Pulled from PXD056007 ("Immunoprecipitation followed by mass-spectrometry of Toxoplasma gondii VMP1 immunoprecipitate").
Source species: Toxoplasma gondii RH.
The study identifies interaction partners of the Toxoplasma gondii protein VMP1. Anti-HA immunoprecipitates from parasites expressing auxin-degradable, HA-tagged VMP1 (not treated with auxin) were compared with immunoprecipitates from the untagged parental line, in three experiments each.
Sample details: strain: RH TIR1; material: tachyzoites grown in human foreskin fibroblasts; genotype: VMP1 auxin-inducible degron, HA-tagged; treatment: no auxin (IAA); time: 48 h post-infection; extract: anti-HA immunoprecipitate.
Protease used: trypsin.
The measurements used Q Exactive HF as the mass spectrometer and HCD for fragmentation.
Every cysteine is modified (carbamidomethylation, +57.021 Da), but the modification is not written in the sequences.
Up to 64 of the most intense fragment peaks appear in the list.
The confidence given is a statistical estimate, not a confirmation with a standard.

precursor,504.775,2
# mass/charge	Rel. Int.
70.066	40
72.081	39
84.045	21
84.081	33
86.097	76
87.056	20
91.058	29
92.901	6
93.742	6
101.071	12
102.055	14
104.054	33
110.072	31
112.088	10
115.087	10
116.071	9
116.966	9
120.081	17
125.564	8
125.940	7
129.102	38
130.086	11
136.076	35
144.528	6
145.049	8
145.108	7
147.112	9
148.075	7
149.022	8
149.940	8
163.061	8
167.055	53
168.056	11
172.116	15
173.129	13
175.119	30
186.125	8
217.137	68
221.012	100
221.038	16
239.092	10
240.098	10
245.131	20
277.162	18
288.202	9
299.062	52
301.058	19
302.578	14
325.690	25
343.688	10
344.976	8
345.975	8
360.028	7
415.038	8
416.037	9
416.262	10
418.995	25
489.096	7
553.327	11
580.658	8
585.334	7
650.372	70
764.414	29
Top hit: MLNPHQLR
Match confidence: 99%
Could also be: none close
Modified residues: none
Chemical formula: C43H73N15O11S
Calculated monoisotopic mass: 1007.5335 Da
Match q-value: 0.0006
Protein's organism: Toxoplasma gondii
Precursor neutral mass: 1007.535 Da
Order taken from the database: M1-L2
Explained peaks: imm P (70.066), imm Q-NH3 (84.045), imm L/I (86.097), imm N (87.056), imm Q (101.071), imm M (104.054), imm H (110.072), imm R-NH3 (112.088), y1 (175.119), a2 (217.137), b2 (245.131), y4++ (277.162), y2 (288.202), y5++ (325.690), y3 (416.262), y4 (553.327), y5 (650.372), y6 (764.414)